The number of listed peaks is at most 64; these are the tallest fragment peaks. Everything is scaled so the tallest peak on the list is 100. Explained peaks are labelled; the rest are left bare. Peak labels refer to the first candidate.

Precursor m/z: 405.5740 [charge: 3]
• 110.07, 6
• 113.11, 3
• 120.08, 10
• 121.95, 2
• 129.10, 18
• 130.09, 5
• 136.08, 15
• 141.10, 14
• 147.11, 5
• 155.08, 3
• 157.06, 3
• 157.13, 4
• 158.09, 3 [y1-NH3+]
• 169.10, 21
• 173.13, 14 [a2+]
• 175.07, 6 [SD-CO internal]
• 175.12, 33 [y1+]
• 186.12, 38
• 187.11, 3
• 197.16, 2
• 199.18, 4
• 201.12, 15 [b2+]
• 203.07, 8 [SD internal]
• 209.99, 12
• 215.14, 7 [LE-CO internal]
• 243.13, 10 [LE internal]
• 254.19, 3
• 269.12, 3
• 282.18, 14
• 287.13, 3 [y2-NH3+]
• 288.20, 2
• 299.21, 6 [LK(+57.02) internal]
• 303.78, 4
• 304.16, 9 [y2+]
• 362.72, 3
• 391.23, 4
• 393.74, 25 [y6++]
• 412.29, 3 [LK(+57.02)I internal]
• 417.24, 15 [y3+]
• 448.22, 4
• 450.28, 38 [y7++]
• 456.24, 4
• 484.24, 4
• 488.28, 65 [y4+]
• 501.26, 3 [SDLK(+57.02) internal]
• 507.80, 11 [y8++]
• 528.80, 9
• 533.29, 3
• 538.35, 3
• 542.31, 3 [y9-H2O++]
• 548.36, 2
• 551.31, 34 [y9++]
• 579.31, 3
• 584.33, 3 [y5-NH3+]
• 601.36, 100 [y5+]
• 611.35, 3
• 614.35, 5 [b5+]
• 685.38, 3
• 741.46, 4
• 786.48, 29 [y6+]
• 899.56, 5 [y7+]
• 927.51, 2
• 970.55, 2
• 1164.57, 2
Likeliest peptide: ISDLK(+57.02)IALER
Confidence in the match: 90%
Mods: carbamidomethylation on K5
Precursor mass error: -2.4 ppm
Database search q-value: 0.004
Protein: Major antigen-like (LOC116302485, A0A6P8ILG1)
Residues: 488-497
Observed mass: 1213.700 Da
Order not shown by the fragments: none

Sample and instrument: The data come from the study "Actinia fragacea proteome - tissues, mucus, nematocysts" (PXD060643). Origin (species): Actinia fragacea. Digestion of the proteins employed trypsin. Acquisition details: instrument Q Exactive HF, fragmentation HCD.